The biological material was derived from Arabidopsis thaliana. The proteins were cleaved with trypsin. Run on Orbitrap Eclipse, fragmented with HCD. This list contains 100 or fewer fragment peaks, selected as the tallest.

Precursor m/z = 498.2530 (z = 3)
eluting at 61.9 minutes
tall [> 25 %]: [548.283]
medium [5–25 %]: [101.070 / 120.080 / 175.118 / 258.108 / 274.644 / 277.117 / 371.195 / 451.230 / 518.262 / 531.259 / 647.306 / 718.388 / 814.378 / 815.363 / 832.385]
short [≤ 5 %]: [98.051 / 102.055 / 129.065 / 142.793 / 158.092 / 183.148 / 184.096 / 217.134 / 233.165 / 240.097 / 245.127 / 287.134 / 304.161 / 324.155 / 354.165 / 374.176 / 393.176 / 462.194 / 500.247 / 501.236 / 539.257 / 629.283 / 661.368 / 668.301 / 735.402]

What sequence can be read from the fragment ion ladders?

Precursor record: m/z 498.2530 | charge 3+ | neutral mass 1491.737 Da.

y ions read from the C-terminal end; the starting point is water plus a proton (19.018):
y1 175.118: +156.100 = R
y2 304.161: +129.043 = E
y3 451.230: +147.069 = F
y4 548.283: +97.053 = P
y5 661.368: +113.085 = L/I
y6 718.388: +57.020 = G
From: last y ion; to: whole peptide (MH+); difference: 774.36 = a gap of unknown composition

Start at 1.007 (a proton) and follow the b series from the N-terminus:
b2 258.108: +257.101 = tentatively A + W, or E + Q, order unknown
b3 371.195: +113.087 = L/I
b4 518.262: +147.067 = F
b5 647.306: +129.044 = E
b7 832.385: +185.079 = tentatively A + N, or G + Q, order unknown

Between the cleavages of b 647.306 and y 718.388, by the precursor mass: 128.06 = Q

From these steps alone: (257.101 Da)LFEQGLPFER. L stands for leucine or isoleucine, which have the same mass.

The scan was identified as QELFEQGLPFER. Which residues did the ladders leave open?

QE weighs 257.101, for the gap of 257.101.
Whole peptide: calculated 1491.736 Da, measured 1491.737.

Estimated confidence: high
Fragment matches: 175.118 [y(1)]; 304.161 [y(2)]; 451.230 [y(3)]; 548.283 [y(4)]; 274.644 [y(4)^2]; 661.368 [y(5)]; 718.388 [y(6)]; 258.108 [b(2)]; 371.195 [b(3)]; 518.262 [b(4)]; 647.306 [b(5)]; 832.385 [b(7)]; 158.092 [y(1)-17]; 287.134 [y(2)-17]; 531.259 [y(4)-17]; 240.097 [b(2)-18]; 354.165 [b(3)-17]; 500.247 [b(4)-18]; 501.236 [b(4)-17]; 814.378 [b(7)-18]; 815.363 [b(7)-17]; 101.070 [a(1)]; 217.134 [PF-28 internal]; 245.127 [PF internal]; 277.117 [FE internal]; 102.055 [imm E]; 120.080 [imm F]